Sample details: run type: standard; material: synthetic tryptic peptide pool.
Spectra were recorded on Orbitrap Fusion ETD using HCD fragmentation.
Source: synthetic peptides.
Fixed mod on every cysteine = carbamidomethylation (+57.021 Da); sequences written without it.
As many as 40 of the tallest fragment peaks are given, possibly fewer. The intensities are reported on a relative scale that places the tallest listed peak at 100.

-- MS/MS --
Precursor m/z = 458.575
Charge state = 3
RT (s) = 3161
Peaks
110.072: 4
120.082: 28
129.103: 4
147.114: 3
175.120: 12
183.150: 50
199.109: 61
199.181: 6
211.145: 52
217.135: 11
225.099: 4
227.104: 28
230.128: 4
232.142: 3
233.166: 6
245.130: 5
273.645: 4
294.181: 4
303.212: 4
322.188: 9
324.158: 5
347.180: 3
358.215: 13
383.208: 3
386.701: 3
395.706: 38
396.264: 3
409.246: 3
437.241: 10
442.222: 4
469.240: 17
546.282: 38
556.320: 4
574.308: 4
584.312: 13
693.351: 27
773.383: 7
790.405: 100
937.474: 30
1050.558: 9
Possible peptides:
1) PEPLFPFSHFR (prob. 99%)
Modifications: none
Elemental formula: C68H92N16O15
Calculated mass: 1372.6928 Da
Bond coverage: 9 of 10
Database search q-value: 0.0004
Neutral mass: 1372.703 Da
Termini: one end was not made by the enzyme
Residues the ladder does not order: P1-E2
Fragment annotation: y6 790.405; a2 199.109; internal-PL 211.145; internal-PL-CO 183.150; y6++ 395.706; y4 546.282; y7 937.474; b2 227.104; imm(F) 120.082; y5 693.351; y7++ 469.240; b5 584.312; internal-PLF 358.215; y1 175.120; internal-FP-CO 217.135; b4 437.241; y8 1050.558; y2 322.188; y6-NH3 773.383; internal-FP 245.130; b3 324.158; internal-SH 225.099; imm(H) 110.072; y3-NH3 442.222; y3++ 230.128; y4++ 273.645; y9++ 574.308; a5 556.320; y6-H2O++ 386.701; y5++ 347.180; a4 409.246; y9+++ 383.208